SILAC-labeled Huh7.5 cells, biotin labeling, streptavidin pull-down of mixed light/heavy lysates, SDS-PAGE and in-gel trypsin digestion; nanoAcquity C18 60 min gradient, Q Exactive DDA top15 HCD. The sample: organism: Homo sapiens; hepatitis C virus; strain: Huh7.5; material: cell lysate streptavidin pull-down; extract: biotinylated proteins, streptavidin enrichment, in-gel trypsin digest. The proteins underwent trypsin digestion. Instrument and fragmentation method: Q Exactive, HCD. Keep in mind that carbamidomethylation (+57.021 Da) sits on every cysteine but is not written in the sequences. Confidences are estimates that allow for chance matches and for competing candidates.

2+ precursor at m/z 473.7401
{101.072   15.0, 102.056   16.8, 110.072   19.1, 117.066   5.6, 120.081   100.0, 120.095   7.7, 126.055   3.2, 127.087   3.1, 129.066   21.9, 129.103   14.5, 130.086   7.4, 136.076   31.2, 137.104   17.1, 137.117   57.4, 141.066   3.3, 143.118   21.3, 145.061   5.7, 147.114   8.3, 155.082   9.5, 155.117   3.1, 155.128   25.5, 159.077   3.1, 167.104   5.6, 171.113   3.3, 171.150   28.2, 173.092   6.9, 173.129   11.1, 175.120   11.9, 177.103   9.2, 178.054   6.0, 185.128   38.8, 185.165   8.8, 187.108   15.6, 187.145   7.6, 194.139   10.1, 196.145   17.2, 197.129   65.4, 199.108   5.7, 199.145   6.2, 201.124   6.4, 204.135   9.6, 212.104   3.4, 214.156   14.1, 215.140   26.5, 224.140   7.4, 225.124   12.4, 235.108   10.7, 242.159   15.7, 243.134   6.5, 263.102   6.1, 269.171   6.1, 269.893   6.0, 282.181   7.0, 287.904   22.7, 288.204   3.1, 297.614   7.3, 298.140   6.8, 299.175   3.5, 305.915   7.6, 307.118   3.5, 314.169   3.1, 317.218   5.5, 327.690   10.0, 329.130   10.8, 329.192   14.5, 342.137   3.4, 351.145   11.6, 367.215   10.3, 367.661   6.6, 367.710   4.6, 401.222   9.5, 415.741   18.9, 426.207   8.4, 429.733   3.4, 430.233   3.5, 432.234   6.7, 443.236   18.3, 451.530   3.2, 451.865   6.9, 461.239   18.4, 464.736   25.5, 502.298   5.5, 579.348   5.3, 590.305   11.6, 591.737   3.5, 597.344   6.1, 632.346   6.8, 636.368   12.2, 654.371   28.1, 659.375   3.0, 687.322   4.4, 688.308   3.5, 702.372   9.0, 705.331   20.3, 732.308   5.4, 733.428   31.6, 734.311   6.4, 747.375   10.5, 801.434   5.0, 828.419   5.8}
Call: QLDFNSSK[+8.0142] (0.90)
Modified residues: a heavy SILAC label on K8
Elemental formula: C34[13C]6H63N9[15N]2O15
Precursor error: +1.0 ppm
Source protein: Coatomer subunit alpha (COPA, P53621)
Position in protein: 343-350
Observed mass: 945.466 Da
Residues the ladder does not order: Q1-D3
Peak assignments:
155.128	y1
242.159	y2
329.192	y3
443.236	y4
590.305	y5
137.117	y1-H2O
426.207	y4-NH3
688.308	y6-NH3
224.140	b2-H2O
225.124	b2-NH3
101.072	a1
214.156	a2
464.736	p-H2O++
120.081	F immonium